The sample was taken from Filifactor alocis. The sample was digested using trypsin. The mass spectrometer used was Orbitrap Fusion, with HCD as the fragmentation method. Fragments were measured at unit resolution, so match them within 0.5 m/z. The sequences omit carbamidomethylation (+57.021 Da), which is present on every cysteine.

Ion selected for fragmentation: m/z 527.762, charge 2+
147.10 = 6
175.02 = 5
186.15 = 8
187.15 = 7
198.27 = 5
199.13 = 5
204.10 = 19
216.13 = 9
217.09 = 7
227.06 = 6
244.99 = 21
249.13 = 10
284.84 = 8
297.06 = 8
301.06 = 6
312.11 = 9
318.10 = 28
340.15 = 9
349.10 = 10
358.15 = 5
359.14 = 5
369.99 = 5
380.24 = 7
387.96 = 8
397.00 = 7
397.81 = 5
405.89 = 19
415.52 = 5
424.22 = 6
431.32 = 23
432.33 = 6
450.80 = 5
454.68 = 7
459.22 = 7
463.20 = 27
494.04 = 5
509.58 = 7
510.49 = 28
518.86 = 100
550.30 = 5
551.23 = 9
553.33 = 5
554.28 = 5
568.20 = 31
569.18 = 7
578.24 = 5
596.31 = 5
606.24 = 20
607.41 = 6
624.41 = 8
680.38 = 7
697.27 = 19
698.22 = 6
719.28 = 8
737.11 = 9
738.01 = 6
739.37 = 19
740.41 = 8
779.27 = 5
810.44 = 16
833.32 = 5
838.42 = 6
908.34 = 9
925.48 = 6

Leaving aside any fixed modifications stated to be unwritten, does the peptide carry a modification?
None.

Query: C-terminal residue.
Lysine, i.e. K.

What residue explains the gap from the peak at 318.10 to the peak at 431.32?
They sit 113.22 apart, and that matches leucine or isoleucine (L/I) (residue mass 113.08).

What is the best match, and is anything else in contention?
EDLEHINGK [confident]

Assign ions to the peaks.
y1 (147.10); y2-H2O (186.15); y2 (204.10); y4++ (216.13); b2-H2O (227.06); b2 (244.99); y5++ (284.84); y3-NH3 (301.06); y3 (318.10); b3-H2O or y6-H2O++ (340.15); y6++ (349.10); b3 (358.15); y7++ (405.89); y4 (431.32); y4 isotope (432.33); y8++ (463.20); prec-H2O++ (518.86); y5-NH3 (551.23); y5 (568.20); y5 isotope (569.18); b5-H2O (606.24); b5-H2O isotope (607.41); y6 (697.27); y6 isotope (698.22); b6-H2O (719.28); y7 (810.44); b7-H2O (833.32); b8 (908.34); y8 (925.48)

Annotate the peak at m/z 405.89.
The peak at m/z 405.89 is y7++: the last 7 residues (LEHINGK), charge 2+.

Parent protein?
VanW-like protein (HMPREF0389_00072, D6GR68), residues 203 to 211.

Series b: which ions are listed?
b2, b3 and b8.